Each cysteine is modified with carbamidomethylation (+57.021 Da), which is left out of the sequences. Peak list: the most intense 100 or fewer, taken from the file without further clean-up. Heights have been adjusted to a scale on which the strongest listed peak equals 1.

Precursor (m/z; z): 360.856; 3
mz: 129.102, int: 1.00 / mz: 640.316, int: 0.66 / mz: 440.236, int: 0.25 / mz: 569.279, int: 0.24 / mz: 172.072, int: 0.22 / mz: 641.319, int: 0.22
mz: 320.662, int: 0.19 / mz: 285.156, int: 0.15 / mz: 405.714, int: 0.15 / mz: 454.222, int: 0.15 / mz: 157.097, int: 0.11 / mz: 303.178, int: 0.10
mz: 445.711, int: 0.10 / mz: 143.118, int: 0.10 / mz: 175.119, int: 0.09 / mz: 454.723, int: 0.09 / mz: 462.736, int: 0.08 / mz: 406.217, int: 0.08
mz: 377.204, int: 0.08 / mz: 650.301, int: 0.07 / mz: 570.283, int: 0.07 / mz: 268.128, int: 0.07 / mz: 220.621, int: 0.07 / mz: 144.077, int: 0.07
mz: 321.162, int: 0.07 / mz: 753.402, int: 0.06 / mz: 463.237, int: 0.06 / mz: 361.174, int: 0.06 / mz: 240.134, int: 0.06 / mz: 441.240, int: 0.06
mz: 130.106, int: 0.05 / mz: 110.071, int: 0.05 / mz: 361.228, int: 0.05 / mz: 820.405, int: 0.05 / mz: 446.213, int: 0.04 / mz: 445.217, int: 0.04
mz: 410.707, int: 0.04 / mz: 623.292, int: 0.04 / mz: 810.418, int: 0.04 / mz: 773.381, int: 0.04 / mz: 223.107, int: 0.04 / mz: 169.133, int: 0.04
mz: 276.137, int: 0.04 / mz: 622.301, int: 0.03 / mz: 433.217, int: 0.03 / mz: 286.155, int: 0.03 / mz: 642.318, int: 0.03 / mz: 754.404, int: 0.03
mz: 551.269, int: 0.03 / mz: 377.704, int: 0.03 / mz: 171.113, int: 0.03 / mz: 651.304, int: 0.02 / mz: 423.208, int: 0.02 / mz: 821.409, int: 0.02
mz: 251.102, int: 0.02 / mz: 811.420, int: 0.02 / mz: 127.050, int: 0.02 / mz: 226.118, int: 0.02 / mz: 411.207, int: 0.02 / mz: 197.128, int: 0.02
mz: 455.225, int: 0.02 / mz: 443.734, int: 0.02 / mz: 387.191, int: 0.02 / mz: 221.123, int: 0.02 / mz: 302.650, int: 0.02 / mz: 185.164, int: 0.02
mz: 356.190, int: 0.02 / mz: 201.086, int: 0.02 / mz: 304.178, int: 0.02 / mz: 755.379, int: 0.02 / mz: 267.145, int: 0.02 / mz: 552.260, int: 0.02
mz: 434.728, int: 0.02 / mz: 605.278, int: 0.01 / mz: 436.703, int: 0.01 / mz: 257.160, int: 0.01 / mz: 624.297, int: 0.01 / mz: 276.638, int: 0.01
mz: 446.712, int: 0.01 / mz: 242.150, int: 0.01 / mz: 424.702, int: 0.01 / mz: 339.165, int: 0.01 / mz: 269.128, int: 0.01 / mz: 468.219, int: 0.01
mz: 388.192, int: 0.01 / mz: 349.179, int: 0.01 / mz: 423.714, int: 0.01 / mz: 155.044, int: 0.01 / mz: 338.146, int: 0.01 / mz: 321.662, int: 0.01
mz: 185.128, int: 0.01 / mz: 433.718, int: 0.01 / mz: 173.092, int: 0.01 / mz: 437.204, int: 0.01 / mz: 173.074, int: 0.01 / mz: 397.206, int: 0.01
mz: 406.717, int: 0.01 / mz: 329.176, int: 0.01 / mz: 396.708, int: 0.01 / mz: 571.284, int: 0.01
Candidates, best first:
  GVNGLAEHQR 99%
PTMs: none
Formula: C44H73N17O15
Calculated monoisotopic mass: 1079.5472 Da
Matched intensity: 80%
Cleavages seen: 8 of 9
Measured neutral mass: 1079.546 Da
Fragment assignments:
110.07 → Imm-H
129.10 → a2
130.11 → a2 isotope
143.12 → GL-CO internal
144.08 → NG-CO internal
157.10 → b2
171.11 → GL internal
172.07 → NG internal
173.07 → NG internal isotope
173.09 → AE-CO internal
175.12 → y1
185.13 → LA internal
201.09 → AE internal
220.62 → y3++
221.12 → y3++ isotope
242.15 → GLA internal
276.14 → y4-H2O++
276.64 → y4-H2O++ isotope
285.16 → NGL internal
303.18 → y2
320.66 → y5++
321.16 → y5++ isotope
321.66 → y5++ 2nd isotope
338.15 → AEH internal
356.19 → NGLA internal
377.20 → y6++
377.70 → y6++ isotope
396.71 → y7-H2O++
405.71 → y7++
406.22 → y7++ isotope
406.72 → y7++ 2nd isotope
423.21 → y3-NH3
440.24 → y3
441.24 → y3 isotope
454.22 → y8-NH3++
454.72 → y8-NH3++ isotope
455.23 → y8-NH3++ 2nd isotope
462.74 → y8++
463.24 → y8++ isotope
551.27 → y4-H2O
569.28 → y4
570.28 → y4 isotope
571.28 → y4 2nd isotope
622.30 → y5-H2O
623.29 → y5-NH3
624.30 → y5-NH3 isotope
640.32 → y5
641.32 → y5 isotope
642.32 → y5 2nd isotope
753.40 → y6
754.40 → y6 isotope
810.42 → y7
811.42 → y7 isotope

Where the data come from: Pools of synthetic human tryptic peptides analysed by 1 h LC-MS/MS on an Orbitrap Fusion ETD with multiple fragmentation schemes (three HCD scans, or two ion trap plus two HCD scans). Sample conditions: run type: standard. Precursor fragmentation: HCD. Source: synthetic peptides.